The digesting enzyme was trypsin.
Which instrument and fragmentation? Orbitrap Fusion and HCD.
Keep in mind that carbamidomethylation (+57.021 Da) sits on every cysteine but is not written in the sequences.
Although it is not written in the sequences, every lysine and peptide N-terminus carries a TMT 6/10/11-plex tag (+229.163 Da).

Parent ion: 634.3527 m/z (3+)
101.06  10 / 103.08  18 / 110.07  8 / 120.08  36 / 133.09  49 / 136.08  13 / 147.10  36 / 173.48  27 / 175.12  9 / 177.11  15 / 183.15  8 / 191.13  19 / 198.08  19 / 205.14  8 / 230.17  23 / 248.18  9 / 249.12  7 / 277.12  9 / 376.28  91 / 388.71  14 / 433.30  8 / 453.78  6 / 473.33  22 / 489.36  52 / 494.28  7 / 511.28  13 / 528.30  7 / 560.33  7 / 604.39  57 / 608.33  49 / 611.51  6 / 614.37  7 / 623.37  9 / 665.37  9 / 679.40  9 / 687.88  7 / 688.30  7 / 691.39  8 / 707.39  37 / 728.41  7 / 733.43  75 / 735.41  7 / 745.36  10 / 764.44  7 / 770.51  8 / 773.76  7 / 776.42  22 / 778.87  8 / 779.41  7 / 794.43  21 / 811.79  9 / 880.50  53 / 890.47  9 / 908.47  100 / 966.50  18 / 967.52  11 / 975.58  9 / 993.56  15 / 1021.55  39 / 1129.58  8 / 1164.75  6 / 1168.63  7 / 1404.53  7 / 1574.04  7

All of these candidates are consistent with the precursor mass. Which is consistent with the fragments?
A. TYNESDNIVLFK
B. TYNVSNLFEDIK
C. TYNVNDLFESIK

TYNVSNLFEDIK, option B.

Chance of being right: 99%
Fragment ions:
376.28  y(1)
489.36  y(2)
604.39  y(3)
733.43  y(4)
880.50  y(5)
494.28  b(2)
608.33  b(3)
707.39  b(4)
794.43  b(5)
908.47  b(6)
1021.55  b(7)
1168.63  b(8)
975.58  y(6)-H2O
776.42  b(5)-H2O
890.47  b(6)-H2O
679.40  a(4)
993.56  a(7)
249.12  FE-CO internal
277.12  FE internal
120.08  imm(F)
136.08  imm(Y)
230.17  cleaved tag